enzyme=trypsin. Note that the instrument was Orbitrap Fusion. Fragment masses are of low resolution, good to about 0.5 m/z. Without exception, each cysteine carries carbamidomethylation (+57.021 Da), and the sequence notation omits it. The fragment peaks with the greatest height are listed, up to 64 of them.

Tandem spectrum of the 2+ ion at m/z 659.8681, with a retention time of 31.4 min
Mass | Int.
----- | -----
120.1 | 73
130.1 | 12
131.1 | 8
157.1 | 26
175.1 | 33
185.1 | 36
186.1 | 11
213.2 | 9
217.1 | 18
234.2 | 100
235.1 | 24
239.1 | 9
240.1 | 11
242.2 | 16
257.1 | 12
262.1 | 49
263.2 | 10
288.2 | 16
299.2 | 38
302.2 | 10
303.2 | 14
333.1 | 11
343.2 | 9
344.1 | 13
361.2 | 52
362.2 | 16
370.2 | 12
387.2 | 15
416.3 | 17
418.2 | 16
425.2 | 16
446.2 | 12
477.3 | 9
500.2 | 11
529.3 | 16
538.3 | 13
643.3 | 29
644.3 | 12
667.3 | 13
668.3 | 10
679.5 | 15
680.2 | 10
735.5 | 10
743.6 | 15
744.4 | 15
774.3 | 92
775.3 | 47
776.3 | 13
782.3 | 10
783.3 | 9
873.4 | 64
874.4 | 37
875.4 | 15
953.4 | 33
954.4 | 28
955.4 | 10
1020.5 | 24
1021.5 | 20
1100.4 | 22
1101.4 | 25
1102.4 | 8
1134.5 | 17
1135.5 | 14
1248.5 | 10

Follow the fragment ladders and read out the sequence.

In neutral form, the 2+ precursor at m/z 659.8681 has a mass of 1317.722 Da.

y series | from C-terminus | start H2O + H+ (19.018):
y1 175.1: +156.1 = R
y2 303.2: +128.1 = K/Q
y3 416.3: +113.1 = L/I
y4 529.3: +113.0 = L/I
y5 643.3: +114.0 = N
y6 774.3: +131.0 = M
y7 873.4: +99.1 = V
y8 1020.5: +147.1 = F
y9 1134.5: +114.0 = N
MH+ - last y ion: 184.2 = a gap that may be A + L/I, or P + S (this step gives no order)

b series from the N-terminal end, starting value H+ (1.007):
b2 185.1: +184.1 = a gap that may be A + L/I, or P + S (this step gives no order)
b3 299.2: +114.1 = N
b4 446.2: +147.0 = F

Result: <gap 184.1>NFVMNLL(K/Q)R, incomplete where a mass is shown. L is written for L/I.

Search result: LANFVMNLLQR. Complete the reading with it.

Gap 184.1 -> LA (184.121)
The peptide's calculated mass is 1317.723 Da.

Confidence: high, 99%
Fragment matches:
immonium F: 120.1
a2+ or y1-H2O+: 157.1
y1+: 175.1
b2+: 185.1
b3+: 299.2
y2+: 303.2
y3+: 416.3
a4+: 418.2
b4+: 446.2
y4+: 529.3
y5+: 643.3
y5+ 13C: 644.3
y6+: 774.3
y6+ 13C: 775.3
y7+: 873.4
y7+ 13C: 874.4
y8+: 1020.5
y9+: 1134.5
y9+ 13C: 1135.5